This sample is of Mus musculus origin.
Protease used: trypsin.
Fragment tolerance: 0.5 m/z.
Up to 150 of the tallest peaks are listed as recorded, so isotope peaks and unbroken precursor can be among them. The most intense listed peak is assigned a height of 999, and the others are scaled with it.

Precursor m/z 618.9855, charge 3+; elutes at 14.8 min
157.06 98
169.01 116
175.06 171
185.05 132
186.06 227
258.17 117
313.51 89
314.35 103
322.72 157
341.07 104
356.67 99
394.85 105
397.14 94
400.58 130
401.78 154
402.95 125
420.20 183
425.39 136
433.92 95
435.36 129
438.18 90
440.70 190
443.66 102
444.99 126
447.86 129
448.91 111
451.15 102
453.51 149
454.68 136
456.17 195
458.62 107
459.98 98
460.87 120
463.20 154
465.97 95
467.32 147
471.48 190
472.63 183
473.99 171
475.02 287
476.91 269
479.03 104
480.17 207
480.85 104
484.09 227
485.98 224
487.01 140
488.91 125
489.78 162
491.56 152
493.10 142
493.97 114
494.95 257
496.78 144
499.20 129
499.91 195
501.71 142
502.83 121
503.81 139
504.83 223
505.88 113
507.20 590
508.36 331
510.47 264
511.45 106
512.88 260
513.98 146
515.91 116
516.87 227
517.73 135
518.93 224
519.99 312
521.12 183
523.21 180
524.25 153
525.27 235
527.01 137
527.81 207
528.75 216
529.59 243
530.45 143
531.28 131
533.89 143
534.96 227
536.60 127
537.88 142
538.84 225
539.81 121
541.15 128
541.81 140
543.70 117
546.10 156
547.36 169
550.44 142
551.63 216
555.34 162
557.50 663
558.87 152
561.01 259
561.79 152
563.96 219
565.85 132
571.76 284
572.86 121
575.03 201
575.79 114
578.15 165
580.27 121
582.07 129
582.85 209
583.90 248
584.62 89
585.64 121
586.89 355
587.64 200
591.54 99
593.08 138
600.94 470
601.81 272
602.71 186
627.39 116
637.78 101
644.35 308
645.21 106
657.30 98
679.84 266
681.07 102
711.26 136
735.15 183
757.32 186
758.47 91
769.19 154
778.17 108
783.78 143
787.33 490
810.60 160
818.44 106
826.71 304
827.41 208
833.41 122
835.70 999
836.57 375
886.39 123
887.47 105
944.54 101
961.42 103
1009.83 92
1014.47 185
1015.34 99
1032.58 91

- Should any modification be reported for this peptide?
  None to report.

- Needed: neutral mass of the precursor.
  Evaluating 3 × (m/z − 1.00728) gives 1853.935 Da.

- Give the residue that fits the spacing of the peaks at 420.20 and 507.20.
  Difference 87.00, in line with serine (S) (residue mass 87.03).

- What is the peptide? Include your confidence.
    GKPSQSQKQELHSGTSR | 0.99

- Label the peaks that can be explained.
  175.06 y1, 186.06 b2, 420.20 y4, 507.20 y5, 557.50 y15^3+, 644.35 y6, 645.21 y6 iso1, 757.32 y7, 758.47 y7 iso1, 787.33 y14^2+, 835.70 y15^2+, 886.39 y8, 1014.47 y9, 1015.34 y9 iso1

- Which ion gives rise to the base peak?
  mz=835.70; ion=y15^2+; description=the last 15 residues (PSQSQKQELHSGTSR), charge 2+